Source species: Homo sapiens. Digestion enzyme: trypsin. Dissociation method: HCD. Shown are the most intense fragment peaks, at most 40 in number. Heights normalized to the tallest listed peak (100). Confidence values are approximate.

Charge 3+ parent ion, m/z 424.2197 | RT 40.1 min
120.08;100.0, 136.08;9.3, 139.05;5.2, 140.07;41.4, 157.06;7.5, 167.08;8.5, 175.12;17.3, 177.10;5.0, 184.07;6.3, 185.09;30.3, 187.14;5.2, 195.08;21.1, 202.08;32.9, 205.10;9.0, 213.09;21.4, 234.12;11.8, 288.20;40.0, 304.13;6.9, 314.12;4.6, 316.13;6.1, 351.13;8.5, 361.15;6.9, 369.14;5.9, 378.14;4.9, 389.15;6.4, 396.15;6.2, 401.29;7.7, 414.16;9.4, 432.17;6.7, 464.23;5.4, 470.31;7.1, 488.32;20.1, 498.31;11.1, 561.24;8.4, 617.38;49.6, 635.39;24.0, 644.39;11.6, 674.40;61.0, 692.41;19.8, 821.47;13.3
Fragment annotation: {"175.12": "y1", "288.20": "y2", "401.29": "y3", "488.32": "y4", "635.39": "y5", "692.41": "y6", "432.17": "b4", "470.31": "y4-H2O", "617.38": "y5-H2O", "674.40": "y6-H2O", "821.47": "y7-H2O", "213.09": "b2-H2O", "414.16": "b4-H2O", "561.24": "b5-H2O", "177.10": "internal-FG-CO", "184.07": "internal-SN-H2O", "202.08": "internal-SN", "205.10": "internal-FG", "120.08": "imm(F)"}
Call: ETSNFGFSLLR, probability 99%
Modified residues: none | Formula: C57H87N15O18 | Protein's organism: Homo sapiens | Measured neutral mass: 1269.637 Da | Order not fixed by the main ion series: E1-N4